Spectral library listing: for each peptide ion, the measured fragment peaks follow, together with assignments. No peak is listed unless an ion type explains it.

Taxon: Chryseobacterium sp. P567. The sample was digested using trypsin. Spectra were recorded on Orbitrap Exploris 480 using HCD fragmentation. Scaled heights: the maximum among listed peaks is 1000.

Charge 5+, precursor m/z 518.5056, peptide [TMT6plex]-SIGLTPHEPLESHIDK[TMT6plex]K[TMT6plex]
110.0710 795 "immonium H";
207.1238 153 "PH-CO internal";
225.0980 102 "SH internal";
230.1699 131 "tag ion";
235.1187 566 "PH internal";
239.1137 105 "HE-CO internal";
267.1085 264 "HE internal";
364.1613 148 "PHE internal";
366.9057 204 "y5+++";
367.2702 271 "y2++";
395.9166 250 "y6+++";
424.7837 664 "y3++";
468.2776 203 "b7++";
481.3255 1000 "y4++";
487.3076 625 "b3";
508.9759 346 "y9+++";
514.9037 98 "p-H2O^5";
515.1043 161 "p-NH3^5";
532.7998 251 "b8++";
549.8550 233 "y5++";
572.3959 162 "a4";
581.3264 100 "b9++";
593.3707 328 "y6++";
597.6766 218 "y11+++";
600.3910 690 "b4";
630.0273 151 "y12+++";
657.8916 182 "y7++";
683.4278 147 "b5-H2O";
701.4386 589 "b5";
762.9598 876 "y9++";
818.4753 107 "y10-H2O++";
827.4805 176 "y10++"
Probability correct: 99%

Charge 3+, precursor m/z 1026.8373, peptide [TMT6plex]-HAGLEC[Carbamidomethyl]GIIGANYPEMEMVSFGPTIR
133.0427 114 "immonium C(cam)";
136.0758 232 "immonium Y";
175.1191 182 "y1";
227.1034 195 "PE internal";
230.1702 297 "tag ion";
367.2303 166 "b1";
406.1728 106 "GANY internal";
468.7315 101 "b7-H2O++";
477.7366 1000 "b7++";
495.2873 124 "b3";
534.2773 579 "b8++";
543.3286 152 "y5";
590.8218 229 "b9++";
608.3741 109 "b4";
618.2258 97 "PEMEM internal";
619.3350 194 "b10++";
690.3923 164 "y6";
711.8699 107 "b12++";
737.4129 235 "b5";
777.4273 288 "y7";
876.4954 118 "y8";
954.4658 365 "b7";
1007.5332 233 "y9";
1039.5498 106 "a8";
1067.5481 389 "b8";
1180.6271 185 "b9";
1267.6194 133 "y11";
1308.6873 140 "b11";
1493.7104 612 "y13"
Probability correct: 99%

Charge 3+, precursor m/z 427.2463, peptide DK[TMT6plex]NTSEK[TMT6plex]
171.0764 191 "TS-H2O internal";
189.0872 84 "TS internal";
198.0873 77 "NT-H2O internal";
216.0976 67 "NT internal";
230.1701 600 "tag ion";
244.1574 79 "y2-H2O++";
335.6896 78 "b4-H2O++";
344.6957 94 "b4++";
376.2757 875 "y1";
445.2964 101 "a2";
472.3094 122 "K[TMT6plex]N internal";
473.2919 1000 "b2";
487.3073 181 "y2-H2O";
505.3183 836 "y2";
559.3392 88 "a3";
574.3381 90 "y3-H2O";
587.3348 412 "b3";
592.3502 884 "y3";
693.3975 76 "y4"
Probability correct: 98%

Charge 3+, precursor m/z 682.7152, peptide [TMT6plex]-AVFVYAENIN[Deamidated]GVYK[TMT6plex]
136.0756 650 "immonium Y";
173.0920 29 "AE-CO internal";
201.0869 144 "AE internal";
207.1127 46 "YA-CO internal";
226.0822 87 "EN-H2O internal";
230.1700 132 "tag ion";
235.1077 60 "YA internal";
244.0926 64 "EN internal";
272.1241 32 "N[Deamidated]GV internal";
301.2071 64 "b1";
315.1299 54 "AEN internal";
364.1507 43 "YAE internal";
376.2756 306 "y1";
400.2757 142 "b2";
519.3500 28 "a3";
539.3388 720 "y2";
547.3438 447 "b3";
618.4167 65 "a4";
638.4068 146 "y3";
646.4120 1000 "b4";
695.4283 348 "y4";
781.4794 52 "a5";
793.4296 69 "y5-NH3";
809.4739 669 "b5";
810.4556 893 "y5";
880.5112 346 "b6";
923.5382 77 "y6";
1009.5540 262 "b7";
1095.6042 38 "a8";
1123.5979 214 "b8"
Probability correct: 99%